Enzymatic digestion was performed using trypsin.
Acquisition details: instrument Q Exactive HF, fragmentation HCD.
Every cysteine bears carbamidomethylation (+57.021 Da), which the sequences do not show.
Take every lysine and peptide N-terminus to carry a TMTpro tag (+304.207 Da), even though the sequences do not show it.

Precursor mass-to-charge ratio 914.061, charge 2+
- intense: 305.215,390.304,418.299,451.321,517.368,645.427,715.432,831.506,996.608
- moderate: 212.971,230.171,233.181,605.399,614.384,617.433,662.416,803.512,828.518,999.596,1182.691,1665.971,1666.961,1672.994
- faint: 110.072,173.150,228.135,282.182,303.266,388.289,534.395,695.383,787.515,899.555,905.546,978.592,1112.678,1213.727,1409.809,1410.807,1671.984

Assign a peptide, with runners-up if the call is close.
IVQWPAITYK
Conf.: very strong, 99%
Not ruled out: none in contention

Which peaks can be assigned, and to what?
228.135 VQ internal, 282.182 PAI internal, 305.215 whole tag, 390.304 a1, 418.299 b1, 451.321 y1, 517.368 b2, 614.384 y2, 617.433 a3, 645.427 b3, 715.432 y3, 803.512 a4, 828.518 y4, 831.506 b4, 899.555 y5, 905.546 parent-NH3^2, 978.592 y6-H2O, 996.608 y6, 999.596 b6, 1112.678 b7, 1182.691 y7, 1213.727 b8, 1409.809 y9, 1410.807 y9 M+1

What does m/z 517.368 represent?
The signal at m/z 517.368 corresponds to b2, namely the first 2 residues (IV), charge 1+.

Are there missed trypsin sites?
None were missed.

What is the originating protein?
Lysine-specific demethylase 3A (KDM3A, Q9Y4C1), residues 108 to 117.